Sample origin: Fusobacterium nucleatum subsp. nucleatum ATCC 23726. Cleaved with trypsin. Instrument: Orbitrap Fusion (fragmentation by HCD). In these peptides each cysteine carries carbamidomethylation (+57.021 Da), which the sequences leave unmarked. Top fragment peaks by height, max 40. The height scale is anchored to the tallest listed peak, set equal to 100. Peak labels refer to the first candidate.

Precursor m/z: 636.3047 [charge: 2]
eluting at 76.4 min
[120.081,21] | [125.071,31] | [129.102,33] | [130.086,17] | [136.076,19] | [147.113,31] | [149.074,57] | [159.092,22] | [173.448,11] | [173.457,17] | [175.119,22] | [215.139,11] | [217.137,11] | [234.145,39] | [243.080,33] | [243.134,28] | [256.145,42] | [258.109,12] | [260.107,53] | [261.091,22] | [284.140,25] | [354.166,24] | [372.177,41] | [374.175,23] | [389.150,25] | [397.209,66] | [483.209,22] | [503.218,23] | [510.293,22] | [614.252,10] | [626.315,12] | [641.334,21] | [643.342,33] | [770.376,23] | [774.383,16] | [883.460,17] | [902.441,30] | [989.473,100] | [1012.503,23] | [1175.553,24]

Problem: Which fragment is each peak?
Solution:
147.113: y1 +K
234.145: y2 +S
397.209: y3 +Y
510.293: y4 +I
641.334: y5 +M
770.376: y6 +E
883.460: y7 +I
1012.503: y8 +E
260.107: b2 +MQ
389.150: b3 +E
129.102: y1-H2O
130.086: y1-NH3
243.080: b2-NH3
614.252: b5-NH3
354.166: internal EIE-H2O
372.177: internal EIE
374.175: internal IEM
503.218: internal EIEM
136.076: immonium Y

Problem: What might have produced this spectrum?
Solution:
1. MQEIEMIYSK (99%)